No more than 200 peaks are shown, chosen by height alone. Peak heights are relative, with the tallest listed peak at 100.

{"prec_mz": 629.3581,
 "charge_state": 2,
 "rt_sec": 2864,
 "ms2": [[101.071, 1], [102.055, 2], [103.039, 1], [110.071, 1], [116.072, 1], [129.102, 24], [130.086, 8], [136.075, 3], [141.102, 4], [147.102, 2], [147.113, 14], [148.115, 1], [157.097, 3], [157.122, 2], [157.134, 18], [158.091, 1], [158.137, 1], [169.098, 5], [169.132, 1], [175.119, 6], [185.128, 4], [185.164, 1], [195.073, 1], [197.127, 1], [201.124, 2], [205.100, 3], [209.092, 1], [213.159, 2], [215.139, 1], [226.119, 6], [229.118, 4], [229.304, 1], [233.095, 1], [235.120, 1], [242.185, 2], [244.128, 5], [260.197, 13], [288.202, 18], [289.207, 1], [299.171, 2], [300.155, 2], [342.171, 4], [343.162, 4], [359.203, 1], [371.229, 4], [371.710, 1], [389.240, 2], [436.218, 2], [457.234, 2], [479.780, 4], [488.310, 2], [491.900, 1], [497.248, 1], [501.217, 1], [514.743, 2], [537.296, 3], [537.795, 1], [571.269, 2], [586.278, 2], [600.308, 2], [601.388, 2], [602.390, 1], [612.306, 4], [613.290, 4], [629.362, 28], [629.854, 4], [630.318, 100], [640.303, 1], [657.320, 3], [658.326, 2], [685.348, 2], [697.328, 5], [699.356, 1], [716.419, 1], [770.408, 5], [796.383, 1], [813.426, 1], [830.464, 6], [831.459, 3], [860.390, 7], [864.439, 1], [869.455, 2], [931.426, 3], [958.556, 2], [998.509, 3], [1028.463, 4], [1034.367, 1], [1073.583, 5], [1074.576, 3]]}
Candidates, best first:
#1 ALDKNDIVEIK (99%)
Precursor error: +3.2 ppm
Matched intensity: 34%
Cleavages seen: 9 of 10
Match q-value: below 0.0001
Protein match: AAA+ ATPase domain-containing protein (CHLRE_14g627576v5, A0A2K3CYE9)
Organism: Chlamydomonas reinhardtii
Neutral mass: 1256.702 Da
Stretches of unproven order: A1-L2
Identified fragments: 147.11 -> y1 +K; 260.20 -> y2 +I; 389.24 -> y3 +E; 488.31 -> y4 +V; 601.39 -> y5 +I; 716.42 -> y6 +D; 830.46 -> y7 +N; 958.56 -> y8 +K; 479.78 -> y8^2; 1073.58 -> y9 +D; 537.30 -> y9^2; 185.13 -> b2 +AL; 300.16 -> b3 +D; 657.32 -> b6 +KND; 770.41 -> b7 +I; 998.51 -> b9 +VE; 129.10 -> y1-18; 130.09 -> y1-17; 242.19 -> y2-18; 371.23 -> y3-18; 813.43 -> y7-17; 157.13 -> a2; 343.16 -> int NDI; 102.06 -> immonium E; 148.12 -> y1 iso1; 158.14 -> a2 iso1; 537.80 -> y9^2 iso1; 602.39 -> y5 iso1; 658.33 -> b6 iso1

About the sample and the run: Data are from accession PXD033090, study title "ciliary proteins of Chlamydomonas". Derived from Chlamydomonas reinhardtii. Protease used: trypsin. Instrument and fragmentation method: Q Exactive HF, HCD.